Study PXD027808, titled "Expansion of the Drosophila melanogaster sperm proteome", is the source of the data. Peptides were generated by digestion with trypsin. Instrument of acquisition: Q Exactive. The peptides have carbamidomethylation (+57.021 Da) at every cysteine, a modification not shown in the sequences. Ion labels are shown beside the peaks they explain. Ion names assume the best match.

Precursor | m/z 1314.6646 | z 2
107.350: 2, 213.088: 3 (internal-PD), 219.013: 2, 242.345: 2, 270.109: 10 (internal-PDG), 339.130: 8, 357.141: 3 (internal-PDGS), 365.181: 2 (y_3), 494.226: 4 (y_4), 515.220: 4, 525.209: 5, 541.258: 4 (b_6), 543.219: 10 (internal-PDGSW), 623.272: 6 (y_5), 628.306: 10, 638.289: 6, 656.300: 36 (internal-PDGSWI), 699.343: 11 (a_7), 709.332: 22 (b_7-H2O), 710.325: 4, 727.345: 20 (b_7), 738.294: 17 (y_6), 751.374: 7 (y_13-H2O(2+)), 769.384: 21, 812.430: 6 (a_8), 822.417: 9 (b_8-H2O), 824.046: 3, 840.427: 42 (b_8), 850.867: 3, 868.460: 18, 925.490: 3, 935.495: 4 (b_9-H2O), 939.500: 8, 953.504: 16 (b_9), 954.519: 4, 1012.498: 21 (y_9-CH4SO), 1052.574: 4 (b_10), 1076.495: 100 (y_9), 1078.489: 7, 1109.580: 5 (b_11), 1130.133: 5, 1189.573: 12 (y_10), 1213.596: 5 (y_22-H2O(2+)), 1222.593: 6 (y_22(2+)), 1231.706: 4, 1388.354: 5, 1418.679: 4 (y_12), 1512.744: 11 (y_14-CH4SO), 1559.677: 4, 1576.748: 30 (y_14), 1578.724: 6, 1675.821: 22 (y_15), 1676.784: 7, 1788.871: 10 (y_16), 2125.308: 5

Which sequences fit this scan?
* ALPDGSWIIVGTTQLPQLDEEM(ox)AK (confident)

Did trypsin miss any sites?
Missed cleavages: none.

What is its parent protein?
MIP05510p (CG12973, Q9VP43), residues 865 to 888.

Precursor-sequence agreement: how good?
Against the calculated m/z of 1314.6649, the error is -0.2 ppm.